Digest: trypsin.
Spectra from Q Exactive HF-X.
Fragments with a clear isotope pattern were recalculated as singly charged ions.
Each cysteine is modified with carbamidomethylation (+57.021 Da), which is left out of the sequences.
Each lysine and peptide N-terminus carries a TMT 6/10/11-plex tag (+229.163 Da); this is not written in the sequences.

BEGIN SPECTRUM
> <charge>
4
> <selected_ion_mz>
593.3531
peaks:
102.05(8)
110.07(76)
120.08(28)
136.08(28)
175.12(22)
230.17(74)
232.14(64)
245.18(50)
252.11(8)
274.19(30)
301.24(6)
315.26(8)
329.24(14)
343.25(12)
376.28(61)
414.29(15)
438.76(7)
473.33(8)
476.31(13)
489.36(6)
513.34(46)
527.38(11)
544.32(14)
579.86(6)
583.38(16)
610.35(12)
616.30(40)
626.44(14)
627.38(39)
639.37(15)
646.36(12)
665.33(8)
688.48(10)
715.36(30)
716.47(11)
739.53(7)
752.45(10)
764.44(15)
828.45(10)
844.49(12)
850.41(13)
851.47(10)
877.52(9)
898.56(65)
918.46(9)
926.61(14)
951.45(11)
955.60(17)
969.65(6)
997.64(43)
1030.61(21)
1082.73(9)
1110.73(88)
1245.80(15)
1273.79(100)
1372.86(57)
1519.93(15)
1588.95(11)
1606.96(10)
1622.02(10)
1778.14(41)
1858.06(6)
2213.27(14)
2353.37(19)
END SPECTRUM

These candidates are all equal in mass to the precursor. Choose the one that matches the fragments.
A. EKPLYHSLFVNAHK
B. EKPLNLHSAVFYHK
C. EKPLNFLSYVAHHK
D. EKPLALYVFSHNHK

Option: D; peptide: EKPLALYVFSHNHK.

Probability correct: 99%
Peak labels: y1 376.28 | y2 513.34 | y3 627.38 | y4 764.44 | y5 851.47 | b2 716.47 | b4 926.61 | b5 997.64 | b6 1110.73 | b7 1273.79 | b8 1372.86 | b9 1519.93 | b10 1606.96 | b12 1858.06 | y3-NH3 610.35 | b10-H2O 1588.95 | a2 688.48 | a5 969.65 | a6 1082.73 | a7 1245.80 | int. HN 252.11 | imm(E) 102.05 | imm(H) 110.07 | imm(F) 120.08 | imm(Y) 136.08 | whole tag 230.17